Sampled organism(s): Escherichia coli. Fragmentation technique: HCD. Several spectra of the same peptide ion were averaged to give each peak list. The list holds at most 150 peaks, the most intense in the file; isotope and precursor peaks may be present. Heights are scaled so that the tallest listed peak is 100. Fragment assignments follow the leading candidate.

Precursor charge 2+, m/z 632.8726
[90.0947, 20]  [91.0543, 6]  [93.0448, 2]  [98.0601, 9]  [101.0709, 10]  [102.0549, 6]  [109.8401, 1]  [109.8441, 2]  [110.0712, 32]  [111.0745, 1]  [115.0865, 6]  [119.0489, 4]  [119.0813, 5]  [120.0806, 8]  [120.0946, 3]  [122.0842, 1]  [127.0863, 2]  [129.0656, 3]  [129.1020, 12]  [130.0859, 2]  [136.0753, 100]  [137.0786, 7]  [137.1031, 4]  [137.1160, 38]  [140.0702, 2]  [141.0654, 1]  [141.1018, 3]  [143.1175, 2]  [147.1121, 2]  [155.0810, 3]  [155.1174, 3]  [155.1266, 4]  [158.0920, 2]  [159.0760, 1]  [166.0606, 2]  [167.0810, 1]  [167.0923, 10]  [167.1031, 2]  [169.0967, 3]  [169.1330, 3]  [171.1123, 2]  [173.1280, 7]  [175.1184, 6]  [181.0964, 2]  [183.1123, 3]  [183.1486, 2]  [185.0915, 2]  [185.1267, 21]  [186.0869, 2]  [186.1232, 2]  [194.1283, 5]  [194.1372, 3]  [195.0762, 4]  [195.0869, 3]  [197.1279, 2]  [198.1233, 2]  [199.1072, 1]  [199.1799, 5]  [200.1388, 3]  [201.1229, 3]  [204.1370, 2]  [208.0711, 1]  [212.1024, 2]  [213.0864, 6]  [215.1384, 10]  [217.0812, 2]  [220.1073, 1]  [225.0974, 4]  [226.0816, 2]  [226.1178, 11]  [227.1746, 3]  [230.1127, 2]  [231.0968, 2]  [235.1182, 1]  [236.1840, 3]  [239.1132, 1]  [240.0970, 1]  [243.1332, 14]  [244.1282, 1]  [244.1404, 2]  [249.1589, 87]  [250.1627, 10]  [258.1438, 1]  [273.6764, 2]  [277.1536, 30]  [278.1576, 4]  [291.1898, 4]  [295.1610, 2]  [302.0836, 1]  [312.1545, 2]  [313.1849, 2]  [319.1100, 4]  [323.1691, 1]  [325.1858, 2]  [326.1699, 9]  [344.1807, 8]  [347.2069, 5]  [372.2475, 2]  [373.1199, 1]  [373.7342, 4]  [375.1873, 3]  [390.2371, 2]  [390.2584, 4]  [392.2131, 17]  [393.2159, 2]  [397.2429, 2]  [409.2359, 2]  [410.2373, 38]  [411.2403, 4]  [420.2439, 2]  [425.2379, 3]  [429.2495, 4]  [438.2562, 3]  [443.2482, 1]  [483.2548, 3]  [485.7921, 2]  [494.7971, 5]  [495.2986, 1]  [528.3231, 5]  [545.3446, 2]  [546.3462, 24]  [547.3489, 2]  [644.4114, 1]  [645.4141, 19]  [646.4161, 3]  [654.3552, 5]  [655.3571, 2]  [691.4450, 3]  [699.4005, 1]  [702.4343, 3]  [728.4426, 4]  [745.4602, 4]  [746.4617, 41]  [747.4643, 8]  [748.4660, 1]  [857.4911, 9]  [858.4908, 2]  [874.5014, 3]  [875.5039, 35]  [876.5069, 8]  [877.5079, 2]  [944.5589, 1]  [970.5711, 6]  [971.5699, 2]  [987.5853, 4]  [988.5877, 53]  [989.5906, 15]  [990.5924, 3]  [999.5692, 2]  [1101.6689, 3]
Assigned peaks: 185.1267 y1 +R[Label:13C(6)15N(4)], 313.1849 y2 +Q, 410.2373 y3 +P, 546.3462 y4 +K[Label:13C(6)15N(2)], 645.4141 y5 +V, 746.4617 y6 +T, 373.7342 y6(2+), 875.5039 y7 +E, 438.2562 y7(2+), 988.5877 y8 +L, 494.7971 y8(2+), 1101.6689 y9 +I, 277.1536 b2 +YI, 390.2371 b3 +L, 857.4911 y7-H2O, 429.2495 y7-H2O(2+), 970.5711 y8-H2O, 485.7921 y8-H2O(2+), 249.1589 a2, 173.1280 TV-CO internal, 183.1123 TV-H2O internal, 198.1233 PQ-CO internal, 199.1799 IL-CO internal, 201.1229 TV internal, 213.0864 ET-H2O internal, 215.1384 LE-CO internal, 226.1178 PQ internal, 227.1746 IL internal, 231.0968 ET internal, 236.1840 VK[Label:13C(6)15N(2)] internal, 243.1332 LE internal, 326.1699 LET-H2O internal, 344.1807 LET internal, 443.2482 LETV internal, 101.0709 immonium Q, 102.0549 immonium E, 136.0753 immonium Y, 137.0786 immonium Y isotope, 244.1404 LE internal isotope, 250.1627 a2 isotope, 278.1576 b2 isotope, 411.2403 y3 isotope, 495.2986 y8(2+) isotope, 547.3489 y4 isotope, 646.4161 y5 isotope, 747.4643 y6 isotope, 748.4660 y6 2nd isotope, 858.4908 y7-H2O isotope, 876.5069 y7 isotope, 877.5079 y7 2nd isotope, 971.5699 y8-H2O isotope, 989.5906 y8 isotope, 990.5924 y8 2nd isotope
Sequence: YILETVK[Label:13C(6)15N(2)]PQR[Label:13C(6)15N(4)]
Estimated probability: 99%
Chemical formula: C45[13C]12H95N9[15N]6O16 | Calculated monoisotopic mass: 1263.7306 Da | Backbone bonds with an ion: 9 of 9 | Taxon: Escherichia coli